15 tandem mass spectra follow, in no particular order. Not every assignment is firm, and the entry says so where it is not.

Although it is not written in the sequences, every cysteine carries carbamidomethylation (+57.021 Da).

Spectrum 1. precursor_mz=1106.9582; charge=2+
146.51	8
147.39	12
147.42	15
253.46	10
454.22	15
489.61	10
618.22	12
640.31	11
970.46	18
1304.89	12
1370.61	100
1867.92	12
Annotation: 454.22 is y3 +CFK, 640.31 is y5 +SV, 970.46 is y8 +GLC, 1370.61 is y12
Best hit: SGCGFYGNPSTDGLCSVCFK, probability 60%

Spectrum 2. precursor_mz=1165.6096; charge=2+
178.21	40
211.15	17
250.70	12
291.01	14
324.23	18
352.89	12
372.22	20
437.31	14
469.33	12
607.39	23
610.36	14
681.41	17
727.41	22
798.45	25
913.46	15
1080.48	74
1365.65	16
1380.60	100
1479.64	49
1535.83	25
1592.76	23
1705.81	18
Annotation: 1080.48 is y9, 1380.60 is y12 +GNE, 1479.64 is y13 +V, 1592.76 is y14 +L, 1705.81 is y15 +L, 607.39 is b6-H2O, 211.15 is internal-PL, 324.23 is internal-PLL, 437.31 is internal-PLLI
Best hit: STPLLILLVGNEPGTEEEQYK, probability 90%
Modifications: none
Mass error: -0.3 ppm
Matched intensity: 58%
Bonds covered: 5 of 20
Protein's organism: Trichoplusia ni

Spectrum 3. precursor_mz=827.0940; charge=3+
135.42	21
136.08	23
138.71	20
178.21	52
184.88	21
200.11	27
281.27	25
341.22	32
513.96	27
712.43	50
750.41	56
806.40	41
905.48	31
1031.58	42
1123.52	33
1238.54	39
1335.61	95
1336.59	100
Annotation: 806.40 is y7, 1123.52 is y10 +STE, 1238.54 is y11 +D, 1335.61 is y12 +P, 750.41 is b7, 1031.58 is b10 +PAI
Best hit: GEIITHVPAIIPDSTEDTLTNSR, probability 90%
Modifications: none
Mass error: -0.0 ppm
Matched intensity: 42%
Bonds covered: 6 of 22
Protein's organism: Trichoplusia ni

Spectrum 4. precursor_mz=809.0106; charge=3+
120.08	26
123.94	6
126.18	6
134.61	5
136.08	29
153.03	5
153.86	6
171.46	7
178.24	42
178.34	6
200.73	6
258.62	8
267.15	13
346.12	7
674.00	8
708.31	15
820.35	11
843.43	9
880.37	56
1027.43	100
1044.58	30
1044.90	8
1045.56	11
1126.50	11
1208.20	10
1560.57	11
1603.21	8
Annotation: 708.31 is y6, 880.37 is y8 +GD, 1027.43 is y9 +F, 1126.50 is y10 +V, 820.35 is b7, 346.12 is internal-CGQ, 120.08 is imm. F, 136.08 is imm. Y
Best hit: YDDVQQAVCGYVFGDSTCGQR, probability 90%
Modifications: only the fixed ones
Mass error: -0.4 ppm
Matched intensity: 55%
Bonds covered: 5 of 20
Protein's organism: Trichoplusia ni

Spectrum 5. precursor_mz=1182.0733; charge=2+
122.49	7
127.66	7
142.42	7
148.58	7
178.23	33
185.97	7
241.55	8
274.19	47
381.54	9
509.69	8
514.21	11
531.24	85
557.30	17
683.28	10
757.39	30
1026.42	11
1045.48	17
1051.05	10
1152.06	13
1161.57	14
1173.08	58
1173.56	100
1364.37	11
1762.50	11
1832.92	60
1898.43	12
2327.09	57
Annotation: 274.19 is y2 +VR, 557.30 is y5 +PAD, 757.39 is y7 +AE, 1832.92 is y17, 531.24 is b4, 1026.42 is b9, 1045.48 is b19(2+), 514.21 is b4-NH3, 1173.08 is precursor-H2O(2+), 1173.56 is precursor-NH3(2+)
Best hit: QMRDPPEGDVIRPDAEPADVR, probability 90%
Modifications: none
Mass error: -0.6 ppm
Matched intensity: 65%
Bonds covered: 5 of 20
Protein's organism: Trichoplusia ni

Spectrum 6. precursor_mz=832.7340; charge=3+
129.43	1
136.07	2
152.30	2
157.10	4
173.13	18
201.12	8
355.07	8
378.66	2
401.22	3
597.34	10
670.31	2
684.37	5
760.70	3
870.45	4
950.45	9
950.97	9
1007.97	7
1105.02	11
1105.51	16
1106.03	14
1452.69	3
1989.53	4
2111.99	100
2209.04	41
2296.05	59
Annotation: 401.22 is y3 +PER, 597.34 is y5 +PV, 684.37 is y6 +S, 870.45 is y7 +W, 1007.97 is y16(2+), 2111.99 is y17 +P, 2209.04 is y18 +P, 1105.02 is y18(2+), 2296.05 is y19 +S, 201.12 is b2 +SI, 173.13 is a2, 136.07 is imm. Y, 1105.51 is y18(2+)+i
Best hit: SISPPDYERPYSYAWSPVPER, probability 90%
Modifications: none
Mass error: +1.8 ppm
Matched intensity: 82%
Bonds covered: 8 of 20
Protein's organism: Trichoplusia ni

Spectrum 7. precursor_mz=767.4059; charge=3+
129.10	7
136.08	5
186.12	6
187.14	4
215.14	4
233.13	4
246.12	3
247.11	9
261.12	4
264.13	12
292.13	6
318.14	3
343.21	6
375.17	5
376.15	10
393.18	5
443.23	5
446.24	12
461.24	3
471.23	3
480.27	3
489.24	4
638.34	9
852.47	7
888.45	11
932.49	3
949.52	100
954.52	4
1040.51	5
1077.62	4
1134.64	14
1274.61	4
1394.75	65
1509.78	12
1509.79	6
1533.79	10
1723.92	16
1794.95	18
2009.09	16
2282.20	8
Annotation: 343.21 is y3 +PAR, 480.27 is y4 +H, 638.34 is y6 +SA, 852.47 is y8 +TI, 949.52 is y9 +P, 1077.62 is y10 +K, 1134.64 is y11 +G, 1394.75 is y13 +PY, 1509.78 is y14 +D, 1723.92 is y16 +TI, 1794.95 is y17 +A, 954.52 is y18(2+) +L, 2009.09 is y19 +T, 292.13 is b2 +QY, 393.18 is b3 +T, 932.49 is y9-NH3, 375.17 is b3-H2O, 376.15 is b3-NH3, 489.24 is b4-NH3, 888.45 is b8-H2O, 264.13 is a2, 186.12 is internal-GK, 187.14 is internal-TL-CO, 215.14 is internal-TL, 233.13 is internal-PY-CO, 261.12 is internal-PY, 318.14 is internal-PYG, 446.24 is internal-PYGK, 136.08 is imm. Y
Best hit: QYTLATIDPYGKPTISAHPAR, probability 99%
Modifications: none
Mass error: -0.1 ppm
Matched intensity: 85%
Bonds covered: 13 of 20
Protein's organism: Trichoplusia ni

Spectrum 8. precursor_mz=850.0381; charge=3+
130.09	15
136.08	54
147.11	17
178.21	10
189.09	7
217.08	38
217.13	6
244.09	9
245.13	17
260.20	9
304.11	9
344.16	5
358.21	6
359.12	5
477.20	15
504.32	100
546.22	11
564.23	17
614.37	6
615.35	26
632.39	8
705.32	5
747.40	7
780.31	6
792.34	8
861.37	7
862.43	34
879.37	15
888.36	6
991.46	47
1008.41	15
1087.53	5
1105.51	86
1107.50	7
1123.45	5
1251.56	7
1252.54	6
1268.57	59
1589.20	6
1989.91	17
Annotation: 147.11 is y1 +K, 260.20 is y2 +I, 504.32 is y4 +PF, 632.39 is y5 +Q, 747.40 is y6 +D, 862.43 is y7 +D, 991.46 is y8 +E, 1105.51 is y9 +N, 1268.57 is y10 +Y, 217.08 is b2 +TD, 304.11 is b3 +S, 564.23 is b5 +PY, 780.31 is b7 +TD, 879.37 is b8 +V, 1008.41 is b9 +E, 130.09 is y1-NH3, 615.35 is y5-NH3, 1251.56 is y10-NH3, 705.32 is y12-NH3(2+), 546.22 is b5-H2O, 861.37 is b8-H2O, 189.09 is a2, 217.13 is internal-PF-CO, 244.09 is internal-EN, 245.13 is internal-PF, 358.21 is internal-PFI, 359.12 is internal-NED, 477.20 is internal-PYTD, 136.08 is imm. Y
Best hit: TDSPYTDVENSAYNEDDQPFIK, probability 99%
Modifications: none
Mass error: -0.0 ppm
Matched intensity: 89%
Bonds covered: 15 of 21
Protein's organism: Trichoplusia ni

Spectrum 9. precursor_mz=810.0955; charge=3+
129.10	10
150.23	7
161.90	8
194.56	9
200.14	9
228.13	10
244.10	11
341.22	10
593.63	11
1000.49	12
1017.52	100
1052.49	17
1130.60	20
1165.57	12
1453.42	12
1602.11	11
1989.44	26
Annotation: 1017.52 is y10, 1130.60 is y11 +I, 244.10 is b2 +QD, 129.10 is y1-H2O, 1000.49 is y10-NH3, 228.13 is internal-VQ, 341.22 is internal-QIV
Best hit: QDDFKPQIVQVIGADGQIVTEK, probability 60%

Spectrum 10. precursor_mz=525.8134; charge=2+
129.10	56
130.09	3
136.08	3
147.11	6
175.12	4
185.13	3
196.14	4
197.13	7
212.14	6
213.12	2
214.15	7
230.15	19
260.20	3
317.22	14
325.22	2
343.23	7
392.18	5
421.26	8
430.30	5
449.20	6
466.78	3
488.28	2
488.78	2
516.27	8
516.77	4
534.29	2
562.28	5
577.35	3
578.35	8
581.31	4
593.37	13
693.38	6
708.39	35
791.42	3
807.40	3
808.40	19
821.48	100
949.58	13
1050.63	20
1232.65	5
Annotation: 147.11 is y1 +K, 260.20 is y2 +L, 317.22 is y3 +G, 430.30 is y4 +I, 593.37 is y5 +Y, 708.39 is y6 +D, 821.48 is y7 +I, 949.58 is y8 +K, 230.15 is b2 +TK, 343.23 is b3 +I, 129.10 is y1-H2O, 130.09 is y1-NH3, 466.78 is y8-NH3(2+), 212.14 is b2-H2O, 213.12 is b2-NH3, 325.22 is b3-H2O, 392.18 is internal-IDY, 449.20 is internal-DYIG, 136.08 is imm. Y
Best hit: TKIDYIGLK, probability 99%
Modifications: none
Mass error: +0.1 ppm
Matched intensity: 70%
Bonds covered: 8 of 8
Protein's organism: Trichoplusia ni

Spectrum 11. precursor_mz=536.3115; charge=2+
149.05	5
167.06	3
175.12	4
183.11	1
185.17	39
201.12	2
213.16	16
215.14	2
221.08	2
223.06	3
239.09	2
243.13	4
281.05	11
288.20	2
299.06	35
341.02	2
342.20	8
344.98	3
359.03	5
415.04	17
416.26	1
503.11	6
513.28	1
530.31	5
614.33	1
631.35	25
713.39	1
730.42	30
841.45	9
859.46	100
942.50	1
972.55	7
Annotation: 175.12 is y1 +R, 288.20 is y2 +L, 416.26 is y3 +Q, 530.31 is y4 +N, 631.35 is y5 +T, 730.42 is y6 +V, 859.46 is y7 +E, 972.55 is y8 +I, 213.16 is b2 +VI, 342.20 is b3 +E, 513.28 is y4-NH3, 614.33 is y5-NH3, 713.39 is y6-NH3, 841.45 is y7-H2O, 185.17 is a2, 183.11 is internal-VT-H2O, 201.12 is internal-VT, 215.14 is internal-IE-CO, 243.13 is internal-IE
Best hit: VIEVTNQLR, probability 99%
Modifications: none
Mass error: +0.0 ppm
Matched intensity: 73%
Bonds covered: 8 of 8
Protein's organism: Trichoplusia ni

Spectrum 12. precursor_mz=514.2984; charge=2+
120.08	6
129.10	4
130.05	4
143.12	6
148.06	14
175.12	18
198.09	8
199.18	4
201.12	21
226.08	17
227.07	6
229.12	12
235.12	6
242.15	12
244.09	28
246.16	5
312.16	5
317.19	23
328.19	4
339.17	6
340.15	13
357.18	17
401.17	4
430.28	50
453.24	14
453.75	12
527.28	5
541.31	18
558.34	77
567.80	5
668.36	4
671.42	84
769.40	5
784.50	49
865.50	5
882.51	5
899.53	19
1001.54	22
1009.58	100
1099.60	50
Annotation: 175.12 is y1 +R, 246.16 is y2 +A, 317.19 is y3 +A, 430.28 is y4 +L, 558.34 is y5 +Q, 671.42 is y6 +L, 784.50 is y7 +I, 899.53 is y8 +D, 244.09 is b2 +QD, 357.18 is b3 +I, 541.31 is y5-NH3, 882.51 is y8-NH3, 226.08 is b2-H2O, 227.07 is b2-NH3, 339.17 is b3-H2O, 340.15 is b3-NH3, 453.24 is b4-NH3, 201.12 is internal-DI-CO, 229.12 is internal-DI, 242.15 is internal-LQ
Best hit: QDILQLAAR, probability 99%
Modifications: none
Mass error: +0.1 ppm
Matched intensity: 64%
Bonds covered: 8 of 8
Protein's organism: Trichoplusia ni

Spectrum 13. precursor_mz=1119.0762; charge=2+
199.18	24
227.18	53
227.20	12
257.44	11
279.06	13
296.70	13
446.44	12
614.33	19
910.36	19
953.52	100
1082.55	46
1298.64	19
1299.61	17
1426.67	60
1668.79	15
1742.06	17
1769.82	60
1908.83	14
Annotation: 614.33 is y4, 953.52 is y7 +PEL, 1082.55 is y8 +E, 1298.64 is y10 +TD, 1426.67 is y11 +Q, 1668.79 is y13 +NQ, 1769.82 is y14 +T, 227.18 is b2 +IL, 199.18 is a2
Best hit: ILIQTNQQTDEPELYYLR, probability 90%
Modifications: none
Mass error: +0.1 ppm
Matched intensity: 76%
Bonds covered: 8 of 17

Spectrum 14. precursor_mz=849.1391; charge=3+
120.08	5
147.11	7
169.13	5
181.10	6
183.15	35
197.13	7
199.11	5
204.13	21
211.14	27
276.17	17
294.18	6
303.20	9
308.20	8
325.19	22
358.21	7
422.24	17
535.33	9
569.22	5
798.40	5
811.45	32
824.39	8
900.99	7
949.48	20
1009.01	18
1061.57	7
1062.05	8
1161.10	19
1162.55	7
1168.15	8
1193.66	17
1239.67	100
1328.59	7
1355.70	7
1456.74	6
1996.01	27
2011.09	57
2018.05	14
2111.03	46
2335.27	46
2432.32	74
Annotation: 147.11 is y1 +K, 204.13 is y2 +G, 303.20 is y3 +V, 1239.67 is y11, 900.99 is y16(2+), 2011.09 is y18 +PI, 2335.27 is y21 +PVQ, 2432.32 is y22 +P, 211.14 is b2 +LP, 308.20 is b3 +P, 535.33 is b5 +VQ, 1061.57 is y19-NH3(2+), 183.15 is a2, 169.13 is internal-PV-CO, 181.10 is internal-TP-H2O, 197.13 is internal-PV, 199.11 is internal-TP, 294.18 is internal-PPV, 325.19 is internal-PVQ, 422.24 is internal-PPVQ, 120.08 is imm. F
Best hit: LPPVQPIFISVDPQRDTPEIVGK, probability 90%
Modifications: none
Mass error: +0.1 ppm
Matched intensity: 63%
Bonds covered: 9 of 22
Protein's organism: Trichoplusia ni

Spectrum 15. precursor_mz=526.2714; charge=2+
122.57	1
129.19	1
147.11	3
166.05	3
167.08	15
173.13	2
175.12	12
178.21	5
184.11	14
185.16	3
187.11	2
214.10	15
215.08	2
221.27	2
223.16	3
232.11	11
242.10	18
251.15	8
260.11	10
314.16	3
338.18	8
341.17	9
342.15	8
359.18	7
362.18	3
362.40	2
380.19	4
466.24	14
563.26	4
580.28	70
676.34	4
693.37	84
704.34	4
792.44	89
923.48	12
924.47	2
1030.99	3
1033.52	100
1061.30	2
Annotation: 175.12 is y1 +R, 338.18 is y2 +Y, 466.24 is y3 +Q, 580.28 is y4 +N, 693.37 is y5 +L, 792.44 is y6 +V, 923.48 is y7 +M, 260.11 is b2 +QM, 359.18 is b3 +V, 676.34 is y5-NH3, 242.10 is b2-H2O, 341.17 is b3-H2O, 342.15 is b3-NH3, 232.11 is a2
Best hit: QMVLNQYR, probability 99%
Modifications: none
Mass error: +0.2 ppm
Matched intensity: 63%
Bonds covered: 7 of 7
Protein's organism: Trichoplusia ni

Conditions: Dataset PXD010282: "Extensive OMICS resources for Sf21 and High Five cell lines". The study covers Spodoptera frugiperda and Trichoplusia ni. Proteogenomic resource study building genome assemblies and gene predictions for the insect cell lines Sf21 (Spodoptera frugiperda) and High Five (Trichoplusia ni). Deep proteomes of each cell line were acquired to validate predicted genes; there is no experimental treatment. Digestion was done with trypsin. The software merged each recognised isotope cluster into one peak at charge 1.